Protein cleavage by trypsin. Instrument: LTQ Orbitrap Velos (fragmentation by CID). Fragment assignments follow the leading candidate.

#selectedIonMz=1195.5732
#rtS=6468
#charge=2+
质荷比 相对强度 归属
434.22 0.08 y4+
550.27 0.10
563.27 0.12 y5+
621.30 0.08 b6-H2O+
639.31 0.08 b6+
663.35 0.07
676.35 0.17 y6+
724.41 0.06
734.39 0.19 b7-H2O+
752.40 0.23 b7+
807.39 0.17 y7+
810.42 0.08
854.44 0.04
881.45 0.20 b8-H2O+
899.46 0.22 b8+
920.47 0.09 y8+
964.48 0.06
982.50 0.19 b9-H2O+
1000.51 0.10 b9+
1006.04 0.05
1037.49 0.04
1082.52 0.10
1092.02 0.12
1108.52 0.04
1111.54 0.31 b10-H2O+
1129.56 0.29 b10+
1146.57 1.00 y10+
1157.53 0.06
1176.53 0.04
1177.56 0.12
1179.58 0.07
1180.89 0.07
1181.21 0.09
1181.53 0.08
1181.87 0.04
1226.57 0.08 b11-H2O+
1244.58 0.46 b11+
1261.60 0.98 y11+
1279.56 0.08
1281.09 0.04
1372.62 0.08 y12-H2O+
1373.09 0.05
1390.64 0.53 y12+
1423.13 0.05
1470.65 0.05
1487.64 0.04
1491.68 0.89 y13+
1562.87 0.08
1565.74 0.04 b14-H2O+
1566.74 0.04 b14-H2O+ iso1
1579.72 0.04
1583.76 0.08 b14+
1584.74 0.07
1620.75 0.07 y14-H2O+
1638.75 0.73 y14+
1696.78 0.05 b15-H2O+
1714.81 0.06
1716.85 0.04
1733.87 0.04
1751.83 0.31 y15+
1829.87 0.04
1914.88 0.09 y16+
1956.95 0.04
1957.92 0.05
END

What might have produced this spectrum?
FGLASYLFTEDPELMLEASEK
P(correct): 99%

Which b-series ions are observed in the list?
b6, b7, b8, b9, b10, b11 and b14.

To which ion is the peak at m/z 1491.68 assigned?
The identity of the m/z 1491.68 peak is y13+: the last 13 residues (TEDPELMLEASEK), charge 1+.

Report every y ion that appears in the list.
y4, y5, y6, y7, y8, y10, y11, y12, y13, y14, y15 and y16.